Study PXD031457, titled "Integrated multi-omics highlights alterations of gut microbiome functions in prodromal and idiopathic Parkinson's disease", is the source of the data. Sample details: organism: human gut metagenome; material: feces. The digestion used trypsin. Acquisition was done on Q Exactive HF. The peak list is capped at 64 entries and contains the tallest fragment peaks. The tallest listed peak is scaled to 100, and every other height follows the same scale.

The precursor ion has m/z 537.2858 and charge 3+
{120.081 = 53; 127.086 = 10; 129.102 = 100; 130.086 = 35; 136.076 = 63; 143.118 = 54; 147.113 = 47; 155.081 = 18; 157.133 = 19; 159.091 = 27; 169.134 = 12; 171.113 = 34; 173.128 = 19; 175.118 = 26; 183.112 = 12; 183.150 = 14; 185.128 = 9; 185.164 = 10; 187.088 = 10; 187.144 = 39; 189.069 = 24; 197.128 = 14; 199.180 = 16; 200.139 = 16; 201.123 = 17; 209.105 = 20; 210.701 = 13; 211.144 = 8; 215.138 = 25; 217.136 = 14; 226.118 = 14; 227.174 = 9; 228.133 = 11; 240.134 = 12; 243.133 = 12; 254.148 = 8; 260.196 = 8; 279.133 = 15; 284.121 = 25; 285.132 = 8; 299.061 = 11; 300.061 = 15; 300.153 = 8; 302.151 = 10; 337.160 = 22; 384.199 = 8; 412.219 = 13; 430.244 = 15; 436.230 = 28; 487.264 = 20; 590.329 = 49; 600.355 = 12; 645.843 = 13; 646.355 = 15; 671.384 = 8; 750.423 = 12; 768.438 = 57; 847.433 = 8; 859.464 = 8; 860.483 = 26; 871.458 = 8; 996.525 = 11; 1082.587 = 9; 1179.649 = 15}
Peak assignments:
y1-H2O	129.102
y1-NH3	130.086
y1	147.113
W immonium	159.091
b2	189.069
y3	430.244
y4	487.264
y5	600.355
y6	671.384
y7	768.438
y10	1082.587
Candidate sequences:
* MGEPIGEKPALGPWK (prob. 80%)
* MGEIPGEKPALGPWK (prob. 20%)
Measured neutral mass: 1608.836 Da